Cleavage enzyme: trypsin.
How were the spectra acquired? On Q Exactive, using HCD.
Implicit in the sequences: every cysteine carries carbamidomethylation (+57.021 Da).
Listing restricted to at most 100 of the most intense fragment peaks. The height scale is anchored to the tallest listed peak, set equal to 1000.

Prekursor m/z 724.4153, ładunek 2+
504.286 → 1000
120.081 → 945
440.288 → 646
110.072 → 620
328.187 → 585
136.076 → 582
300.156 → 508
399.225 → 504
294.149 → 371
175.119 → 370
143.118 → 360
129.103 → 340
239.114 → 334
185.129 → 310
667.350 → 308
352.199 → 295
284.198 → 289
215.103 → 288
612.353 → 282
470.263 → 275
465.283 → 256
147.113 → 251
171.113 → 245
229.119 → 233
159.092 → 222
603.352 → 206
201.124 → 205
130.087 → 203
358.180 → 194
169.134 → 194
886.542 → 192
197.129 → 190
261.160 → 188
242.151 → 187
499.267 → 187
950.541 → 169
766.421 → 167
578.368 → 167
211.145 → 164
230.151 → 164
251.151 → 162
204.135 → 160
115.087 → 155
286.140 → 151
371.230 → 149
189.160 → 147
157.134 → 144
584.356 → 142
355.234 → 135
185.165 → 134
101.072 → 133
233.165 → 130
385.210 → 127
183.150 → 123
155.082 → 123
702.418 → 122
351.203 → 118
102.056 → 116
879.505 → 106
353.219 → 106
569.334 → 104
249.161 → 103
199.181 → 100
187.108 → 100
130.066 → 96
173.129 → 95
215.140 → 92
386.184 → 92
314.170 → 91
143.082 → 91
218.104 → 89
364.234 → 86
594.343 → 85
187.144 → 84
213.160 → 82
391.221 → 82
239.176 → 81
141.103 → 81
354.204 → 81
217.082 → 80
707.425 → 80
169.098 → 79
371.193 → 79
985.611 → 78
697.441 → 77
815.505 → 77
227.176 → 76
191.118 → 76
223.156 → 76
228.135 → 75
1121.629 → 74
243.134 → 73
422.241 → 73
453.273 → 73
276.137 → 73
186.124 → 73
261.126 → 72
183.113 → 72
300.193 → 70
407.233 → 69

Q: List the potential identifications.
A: {"VDLAVAIVYPLM(+15.99)K": "99%"}

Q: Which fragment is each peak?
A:
- 129.103: y1-H2O
- 130.087: y1-NH3
- 136.076: imm. Y
- 147.113: y1
- 187.108: a2
- 215.103: b2
- 230.151: y2-CH4SO
- 242.151: int(AVA)
- 276.137: y2-H2O
- 284.198: int(LAV)
- 294.149: y2
- 300.156: int(DLA)
- 300.193: a3
- 328.187: b3
- 355.234: int(LAVA)
- 358.180: int(PLM(+15.99))
- 371.230: a4
- 399.225: b4
- 407.233: y3
- 440.288: y4-CH4SO
- 504.286: y4
- 569.334: b6
- 603.352: y5-CH4SO
- 667.350: y5
- 702.418: y6-CH4SO
- 766.421: y6
- 815.505: y7-CH4SO
- 879.505: y7
- 886.542: y8-CH4SO
- 950.541: y8
- 985.611: y9-CH4SO

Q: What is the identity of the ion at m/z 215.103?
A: The peak at m/z 215.103 is assigned to b2, which represents the first 2 residues (VD), charge 1+.

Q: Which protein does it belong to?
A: Tuftelin-interacting protein 11 (TFIP11, Q9UBB9), residues 421 to 433.

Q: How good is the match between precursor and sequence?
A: By calculation the m/z is 724.4151, which means an error of +0.3 ppm.